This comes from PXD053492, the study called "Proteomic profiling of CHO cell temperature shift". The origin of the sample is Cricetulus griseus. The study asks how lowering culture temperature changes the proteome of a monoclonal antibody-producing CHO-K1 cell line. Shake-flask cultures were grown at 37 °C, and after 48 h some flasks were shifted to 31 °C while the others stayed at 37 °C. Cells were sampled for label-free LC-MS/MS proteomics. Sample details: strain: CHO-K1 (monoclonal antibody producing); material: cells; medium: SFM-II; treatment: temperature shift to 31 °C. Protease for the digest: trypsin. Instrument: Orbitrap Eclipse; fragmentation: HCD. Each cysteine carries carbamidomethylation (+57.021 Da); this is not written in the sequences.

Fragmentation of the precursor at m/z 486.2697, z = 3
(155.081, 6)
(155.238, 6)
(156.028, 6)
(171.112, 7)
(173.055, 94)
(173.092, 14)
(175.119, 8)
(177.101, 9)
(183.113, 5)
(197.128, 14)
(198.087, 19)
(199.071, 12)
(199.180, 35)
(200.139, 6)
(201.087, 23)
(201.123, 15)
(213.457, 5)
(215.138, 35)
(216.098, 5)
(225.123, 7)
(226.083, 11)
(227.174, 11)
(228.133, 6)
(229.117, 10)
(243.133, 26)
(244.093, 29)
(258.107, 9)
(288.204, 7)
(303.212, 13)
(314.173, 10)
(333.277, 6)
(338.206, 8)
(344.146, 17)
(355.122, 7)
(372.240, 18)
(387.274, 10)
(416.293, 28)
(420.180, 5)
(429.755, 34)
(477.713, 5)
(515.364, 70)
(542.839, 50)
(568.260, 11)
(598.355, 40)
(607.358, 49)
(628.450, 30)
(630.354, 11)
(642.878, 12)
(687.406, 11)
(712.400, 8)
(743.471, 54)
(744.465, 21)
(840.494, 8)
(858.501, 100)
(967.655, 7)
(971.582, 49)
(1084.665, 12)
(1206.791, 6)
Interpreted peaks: 303.212 -> y2 +RK; 416.293 -> y3 +I; 515.364 -> y4 +V; 628.450 -> y5 +I; 743.471 -> y6 +D; 372.240 -> y6 2+; 858.501 -> y7 +D; 429.755 -> y7 2+; 971.582 -> y8 +L; 1084.665 -> y9 +L; 542.839 -> y9 2+; 607.358 -> y10 2+ +E; 642.878 -> y11 2+ +A; 173.055 -> b2 +DG; 244.093 -> b3 +A; 200.139 -> y3-NH3 2+; 840.494 -> y7-H2O; 598.355 -> y10-H2O 2+; 226.083 -> b3-H2O; 355.122 -> b4-H2O; 216.098 -> a3; 173.092 -> internal AE-CO; 199.180 -> internal LL-CO; 201.087 -> internal AE; 201.123 -> internal LD-CO; 215.138 -> internal EL-CO; 225.123 -> internal EL-H2O; 227.174 -> internal LL; 229.117 -> internal LD; 243.133 -> internal EL; 258.107 -> internal GAE; 314.173 -> internal AEL; 344.146 -> internal LDD
Leading candidate: DGAELLDDIVIRK 99%
Mods: none; Formula: C63H109N17O22; Mass error: -4.1 ppm; Bond coverage: 10 of 12; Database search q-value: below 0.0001; Neutral mass: 1455.787 Da